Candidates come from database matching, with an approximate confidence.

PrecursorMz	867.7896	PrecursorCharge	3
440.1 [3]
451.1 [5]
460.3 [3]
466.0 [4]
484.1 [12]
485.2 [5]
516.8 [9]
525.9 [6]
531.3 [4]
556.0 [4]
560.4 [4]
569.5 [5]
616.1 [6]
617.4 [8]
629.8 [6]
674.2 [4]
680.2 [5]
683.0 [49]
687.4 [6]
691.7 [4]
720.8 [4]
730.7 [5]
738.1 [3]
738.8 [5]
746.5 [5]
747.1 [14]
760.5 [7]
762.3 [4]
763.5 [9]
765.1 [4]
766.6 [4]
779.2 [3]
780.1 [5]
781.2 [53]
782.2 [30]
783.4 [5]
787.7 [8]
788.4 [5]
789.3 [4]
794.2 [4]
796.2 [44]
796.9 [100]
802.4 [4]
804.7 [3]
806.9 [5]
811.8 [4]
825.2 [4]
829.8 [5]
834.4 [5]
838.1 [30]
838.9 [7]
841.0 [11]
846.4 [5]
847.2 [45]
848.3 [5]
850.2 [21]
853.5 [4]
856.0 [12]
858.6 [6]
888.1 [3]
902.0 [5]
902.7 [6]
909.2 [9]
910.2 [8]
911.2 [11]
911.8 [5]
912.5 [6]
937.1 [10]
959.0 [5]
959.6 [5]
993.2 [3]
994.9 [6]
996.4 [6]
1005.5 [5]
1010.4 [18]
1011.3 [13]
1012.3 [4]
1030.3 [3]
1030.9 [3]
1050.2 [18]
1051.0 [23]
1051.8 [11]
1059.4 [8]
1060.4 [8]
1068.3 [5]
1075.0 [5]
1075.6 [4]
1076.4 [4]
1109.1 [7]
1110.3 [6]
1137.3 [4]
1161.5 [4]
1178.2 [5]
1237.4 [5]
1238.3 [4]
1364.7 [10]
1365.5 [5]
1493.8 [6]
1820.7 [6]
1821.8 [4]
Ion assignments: 466.0 y4-H2O | 484.1 y4 | 485.2 y4 M+1 | 531.3 b2 | 683.0 b10++ | 747.1 b11++ | 781.2 y7 | 782.2 y7 M+1 | 796.9 b12++ | 838.1 b13-H2O++ | 847.2 b13++ | 850.2 b5 | 909.2 y8 | 911.2 b14++ | 1010.4 y9 | 1011.3 y9 M+1 | 1050.2 b7 or b17-H2O++ | 1059.4 b17++ | 1161.5 b19++ | 1237.4 y11 | 1238.3 y11 M+1 | 1364.7 b10 | 1365.5 b10 M+1
First choice: [TMTpro]-LLDFGSLSNLQVTQPTVGM[Oxidation]NF, probability 99%
Modifications: a TMTpro tag on the N-terminus and oxidation on M19; Molecular formula: C110[13C]7H186N26[15N]2O36S; Calculated monoisotopic mass: 2600.3481 Da; From protein: Small ribosomal subunit protein eS17 (RPS17, P08708); Residues: 108-128; Species: Homo sapiens; Precursor neutral mass: 2600.347 Da

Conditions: The sample material stems from Homo sapiens. Recorded for this sample: strain: THP-1; material: cells, anti-FLAG immunoprecipitate; treatment: anti-FLAG pull-down; mixed bait: parental, FLAG-KANSL2, FLAG-KANSL3, FLAG-KAT8. Protease for the digest: trypsin. Fragmentation: CID; instrument: Orbitrap Fusion Lumos. Fragment m/z values are accurate only to about 0.5.